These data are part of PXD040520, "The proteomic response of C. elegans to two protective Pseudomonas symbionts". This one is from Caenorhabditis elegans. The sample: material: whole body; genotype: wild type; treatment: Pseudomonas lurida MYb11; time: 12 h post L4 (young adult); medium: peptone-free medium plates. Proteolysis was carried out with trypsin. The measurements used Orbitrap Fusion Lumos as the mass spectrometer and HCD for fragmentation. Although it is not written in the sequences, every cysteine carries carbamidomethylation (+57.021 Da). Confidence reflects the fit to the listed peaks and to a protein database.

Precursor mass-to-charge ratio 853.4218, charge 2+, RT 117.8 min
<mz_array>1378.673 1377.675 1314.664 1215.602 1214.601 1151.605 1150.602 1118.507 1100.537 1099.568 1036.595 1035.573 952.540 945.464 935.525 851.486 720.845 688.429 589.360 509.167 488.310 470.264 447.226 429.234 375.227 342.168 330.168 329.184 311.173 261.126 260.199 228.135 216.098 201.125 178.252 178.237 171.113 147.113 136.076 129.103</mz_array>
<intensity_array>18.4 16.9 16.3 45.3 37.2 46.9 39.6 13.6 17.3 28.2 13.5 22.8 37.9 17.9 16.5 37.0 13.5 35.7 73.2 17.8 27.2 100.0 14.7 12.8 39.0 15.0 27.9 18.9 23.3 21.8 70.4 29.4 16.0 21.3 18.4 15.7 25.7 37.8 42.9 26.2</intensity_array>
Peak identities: 147.113 is y1, 260.199 is y2, 375.227 is y3, 488.310 is y4, 589.360 is y5, 688.429 is y6, 851.486 is y7, 952.540 is y8, 1099.568 is y9, 1214.601 is y10, 1377.675 is y11, 171.113 is b2, 228.135 is b3, 329.184 is b4, 129.103 is y1-H2O, 1035.573 is y9-CH4SO, 1150.602 is y10-CH4SO, 311.173 is b4-H2O, 201.125 is int. VT, 216.098 is int. GGT, 330.168 is int. TLD, 429.234 is int. VTLD, 136.076 is Y immonium, 1151.605 is y10-CH4SO iso1, 1215.602 is y10 iso1, 1378.673 is y11 iso1
Possible peptides: {"IGGTYDM[+15.9949]TYVTLDIK": "99%"}
Formula: C76H120N16O26S
Monoisotopic mass: 1704.8280 Da
Precursor error: +0.6 ppm
Intensity explained: 73%
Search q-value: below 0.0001